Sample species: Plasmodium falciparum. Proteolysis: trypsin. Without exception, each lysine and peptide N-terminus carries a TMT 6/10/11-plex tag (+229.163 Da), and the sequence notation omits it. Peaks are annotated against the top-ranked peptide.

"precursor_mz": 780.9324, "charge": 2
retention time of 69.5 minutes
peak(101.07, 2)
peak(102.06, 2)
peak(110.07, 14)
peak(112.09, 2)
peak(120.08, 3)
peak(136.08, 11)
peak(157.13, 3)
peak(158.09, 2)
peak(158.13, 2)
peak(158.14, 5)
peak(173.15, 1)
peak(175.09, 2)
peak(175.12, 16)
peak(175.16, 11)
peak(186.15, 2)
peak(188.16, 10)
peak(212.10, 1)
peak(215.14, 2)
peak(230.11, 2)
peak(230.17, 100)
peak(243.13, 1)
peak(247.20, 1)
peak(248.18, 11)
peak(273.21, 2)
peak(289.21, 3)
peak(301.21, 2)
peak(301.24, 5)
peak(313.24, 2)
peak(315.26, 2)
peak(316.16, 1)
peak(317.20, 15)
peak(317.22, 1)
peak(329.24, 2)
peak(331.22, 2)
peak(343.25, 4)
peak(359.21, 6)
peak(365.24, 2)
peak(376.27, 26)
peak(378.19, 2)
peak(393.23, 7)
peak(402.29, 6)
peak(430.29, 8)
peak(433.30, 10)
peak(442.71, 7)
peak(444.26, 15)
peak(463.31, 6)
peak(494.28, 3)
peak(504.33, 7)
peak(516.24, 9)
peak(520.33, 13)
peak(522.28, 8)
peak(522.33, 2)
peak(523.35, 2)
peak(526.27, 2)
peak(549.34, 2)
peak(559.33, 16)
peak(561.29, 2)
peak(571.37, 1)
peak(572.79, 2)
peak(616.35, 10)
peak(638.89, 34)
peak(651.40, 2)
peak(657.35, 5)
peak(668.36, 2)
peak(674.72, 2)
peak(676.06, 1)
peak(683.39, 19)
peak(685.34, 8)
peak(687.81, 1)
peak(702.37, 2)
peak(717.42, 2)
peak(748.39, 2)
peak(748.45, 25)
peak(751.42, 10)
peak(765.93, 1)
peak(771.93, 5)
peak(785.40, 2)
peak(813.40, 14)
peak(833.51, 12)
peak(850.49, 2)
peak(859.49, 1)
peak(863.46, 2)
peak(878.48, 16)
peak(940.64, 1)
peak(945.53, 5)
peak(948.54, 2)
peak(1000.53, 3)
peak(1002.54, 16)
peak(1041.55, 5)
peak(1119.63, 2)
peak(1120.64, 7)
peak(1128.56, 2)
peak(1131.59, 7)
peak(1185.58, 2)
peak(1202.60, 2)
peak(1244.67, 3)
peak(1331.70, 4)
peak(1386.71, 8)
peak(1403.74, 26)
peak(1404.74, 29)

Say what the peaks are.
- y1 +K, 376.27
- y2 +S, 463.31
- y3 +G, 520.33
- y4 +Y, 683.39
- y6 +YV, 945.53
- y7 +G, 1002.54
- y8 +E, 1131.59
- y9 +I, 1244.67
- b1 +S, 317.20
- b2 +I, 430.29
- b3 +E, 559.33
- b4 +G, 616.35
- b6 +YV, 878.48
- b7 +Y, 1041.55
- a1, 289.21
- a2, 402.29
- p-H2O²⁺, 771.93
- imm E, 102.06
- imm Y, 136.08
- tag ion, 230.17

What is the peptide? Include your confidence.
SIEGYVYGSK
Certainty: 90%